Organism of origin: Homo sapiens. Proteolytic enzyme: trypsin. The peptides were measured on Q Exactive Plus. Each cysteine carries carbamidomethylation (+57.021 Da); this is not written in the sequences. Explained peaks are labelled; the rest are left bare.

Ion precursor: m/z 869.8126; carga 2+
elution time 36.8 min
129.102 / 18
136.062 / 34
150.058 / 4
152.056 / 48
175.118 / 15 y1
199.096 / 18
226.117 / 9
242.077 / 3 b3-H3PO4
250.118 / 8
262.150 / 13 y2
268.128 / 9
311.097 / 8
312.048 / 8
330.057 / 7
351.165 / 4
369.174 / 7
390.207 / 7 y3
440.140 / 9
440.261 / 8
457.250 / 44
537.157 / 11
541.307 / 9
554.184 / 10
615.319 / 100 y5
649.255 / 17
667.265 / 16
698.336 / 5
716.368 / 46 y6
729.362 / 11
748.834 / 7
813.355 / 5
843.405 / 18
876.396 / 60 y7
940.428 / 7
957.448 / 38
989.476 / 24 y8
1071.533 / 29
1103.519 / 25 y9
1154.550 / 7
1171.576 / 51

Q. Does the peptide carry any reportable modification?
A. Yes. Present: phosphorylation on S1 and phosphorylation on S4.

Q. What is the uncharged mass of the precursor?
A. (m/z − 1.00728) × 2 = 1737.611 Da.

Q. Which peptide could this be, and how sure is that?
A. S[+79.9663]DGS[+79.9663]ENLCTPQQSR
Match confidence: 99%
Alternatives: none

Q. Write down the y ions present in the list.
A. y1, y2, y3, y5, y6, y7, y8 and y9.

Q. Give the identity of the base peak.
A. The identity of the m/z 615.319 peak is y5: the last 5 residues (PQQSR), charge 1+.

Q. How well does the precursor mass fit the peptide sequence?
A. The computed m/z is 869.8106; the error is therefore +2.3 ppm.